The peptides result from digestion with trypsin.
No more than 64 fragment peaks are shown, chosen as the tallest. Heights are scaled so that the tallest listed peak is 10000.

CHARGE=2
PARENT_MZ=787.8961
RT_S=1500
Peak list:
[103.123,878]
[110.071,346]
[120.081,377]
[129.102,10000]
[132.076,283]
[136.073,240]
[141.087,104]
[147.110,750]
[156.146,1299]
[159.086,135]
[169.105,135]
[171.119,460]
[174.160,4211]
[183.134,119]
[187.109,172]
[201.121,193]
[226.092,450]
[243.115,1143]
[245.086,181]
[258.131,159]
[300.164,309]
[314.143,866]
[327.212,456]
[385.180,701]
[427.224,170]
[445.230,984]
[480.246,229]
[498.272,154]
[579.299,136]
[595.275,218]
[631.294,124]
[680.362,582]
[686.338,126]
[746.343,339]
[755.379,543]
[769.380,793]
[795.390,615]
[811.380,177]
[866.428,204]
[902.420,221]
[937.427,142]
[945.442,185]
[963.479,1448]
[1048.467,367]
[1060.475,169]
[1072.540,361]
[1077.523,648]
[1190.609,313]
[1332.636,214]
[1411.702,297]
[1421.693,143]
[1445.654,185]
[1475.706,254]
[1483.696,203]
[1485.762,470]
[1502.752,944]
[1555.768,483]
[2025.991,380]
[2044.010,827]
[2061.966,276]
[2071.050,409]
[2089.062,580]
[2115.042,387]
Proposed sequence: NQAAINPAN[Deamidated]TVFDAK
Confidence: 0.99
Modifications: deamidation on N9
Elemental formula: C68H107N19O24
Bond coverage: 9 of 14
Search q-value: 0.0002
Interpreted peaks: 120.081 -> imm(F), 129.102 -> y1-H2O, 147.110 -> y1, 201.121 -> y2-NH3, 314.143 -> b3, 385.180 -> b4, 480.246 -> y4, 498.272 -> b5, 680.362 -> y6, 795.390 -> y7, 866.428 -> y8, 963.479 -> y9, 1077.523 -> y10, 1190.609 -> y11